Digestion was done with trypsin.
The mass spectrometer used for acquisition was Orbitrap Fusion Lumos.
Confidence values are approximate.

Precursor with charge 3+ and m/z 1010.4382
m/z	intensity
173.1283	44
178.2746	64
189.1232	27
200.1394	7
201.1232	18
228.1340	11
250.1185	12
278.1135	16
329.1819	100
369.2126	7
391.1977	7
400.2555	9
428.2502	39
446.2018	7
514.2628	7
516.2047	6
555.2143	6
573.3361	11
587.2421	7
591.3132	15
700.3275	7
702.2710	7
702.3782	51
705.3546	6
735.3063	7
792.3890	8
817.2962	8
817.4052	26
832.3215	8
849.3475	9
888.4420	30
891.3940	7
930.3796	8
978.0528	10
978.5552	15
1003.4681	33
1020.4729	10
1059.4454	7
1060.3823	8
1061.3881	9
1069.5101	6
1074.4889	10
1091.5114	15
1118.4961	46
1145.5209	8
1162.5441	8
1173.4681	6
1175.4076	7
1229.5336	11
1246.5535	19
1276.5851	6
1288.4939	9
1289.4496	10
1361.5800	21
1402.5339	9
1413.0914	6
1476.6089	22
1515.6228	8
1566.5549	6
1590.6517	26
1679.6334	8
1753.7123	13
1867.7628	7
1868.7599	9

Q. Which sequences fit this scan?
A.
* SIQVYNSNNAANYNDDQDDADERDLLG | 0.99

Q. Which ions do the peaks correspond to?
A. y2 189.12, y5 573.34, y6 702.38, y7 817.41, y8 888.44, y9 1003.47, y10 1118.50, y11 1246.55, y12 1361.58, y13 1476.61, y14 1590.65, y15 1753.71, y16 1867.76, b2 201.12, b3 329.18, b4 428.25, b5 591.31, b6 705.35, b7 792.39, b9 1020.47, b10 1091.51, b11 1162.54, b12 1276.59, y11-NH3 1229.53, b10-NH3 1074.49, b11-NH3 1145.52, a2 173.13, a4 400.26, internal QV-CO 200.14, internal QV 228.13, internal YN-CO 250.12, internal YN 278.11, internal QVY 391.20, internal ERDL 514.26, internal DERD 516.20, y16 isotope 1868.76

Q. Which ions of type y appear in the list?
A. y2, y5, y6, y7, y8, y9, y10, y11, y12, y13, y14, y15 and y16.